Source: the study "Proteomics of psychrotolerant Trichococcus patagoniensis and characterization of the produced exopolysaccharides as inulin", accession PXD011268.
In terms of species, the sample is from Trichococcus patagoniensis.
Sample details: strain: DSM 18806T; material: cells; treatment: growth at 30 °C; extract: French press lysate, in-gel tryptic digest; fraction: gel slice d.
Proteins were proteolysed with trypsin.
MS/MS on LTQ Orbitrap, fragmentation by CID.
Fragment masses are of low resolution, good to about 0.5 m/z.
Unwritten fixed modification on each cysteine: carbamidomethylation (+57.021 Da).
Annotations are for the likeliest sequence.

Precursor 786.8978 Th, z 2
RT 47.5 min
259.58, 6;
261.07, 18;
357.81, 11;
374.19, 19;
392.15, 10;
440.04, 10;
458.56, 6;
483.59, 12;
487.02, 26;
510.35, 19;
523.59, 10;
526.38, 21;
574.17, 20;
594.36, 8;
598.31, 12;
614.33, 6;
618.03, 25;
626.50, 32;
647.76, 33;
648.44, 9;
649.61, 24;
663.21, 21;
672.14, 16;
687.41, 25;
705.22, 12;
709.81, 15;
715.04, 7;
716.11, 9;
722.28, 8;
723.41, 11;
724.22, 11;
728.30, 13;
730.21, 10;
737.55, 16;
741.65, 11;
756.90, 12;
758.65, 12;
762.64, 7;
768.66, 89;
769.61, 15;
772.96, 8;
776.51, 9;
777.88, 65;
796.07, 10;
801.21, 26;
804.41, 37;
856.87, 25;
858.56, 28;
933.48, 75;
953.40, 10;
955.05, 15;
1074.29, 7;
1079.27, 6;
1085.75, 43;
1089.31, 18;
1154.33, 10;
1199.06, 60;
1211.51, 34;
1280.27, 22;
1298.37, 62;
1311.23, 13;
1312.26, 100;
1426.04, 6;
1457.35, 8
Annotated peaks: y3 (374.19), y4 (487.02), y5 (618.03), y6 (804.41), y7 (933.48), y9 (1211.51), y10 (1312.26), y11(2+) (730.21), b2 (261.07), b7 (955.05), b9 (1199.06), b10 (1298.37), y8-17 (1079.27), y10-18(2+) (647.76), b10-18 (1280.27), p-18(2+) (777.88)
Ranking:
#1 LFTDYEWMLVQK [99%]
Modified residues: none
Chemical formula: C75H109N15O20S
Calculated mass: 1571.7694 Da
Error: +7.4 ppm
Explained intensity: 45%
Bonds covered: 9 of 11
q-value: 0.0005
Protein match: Uncharacterized protein (C8U37_106103, A0A2T5IMC7)
Residues: 56-67
Protein's organism: Trichococcus patagoniensis
Measured neutral mass: 1571.781 Da
Stretches of unproven order: D4-Y5, Q11-K12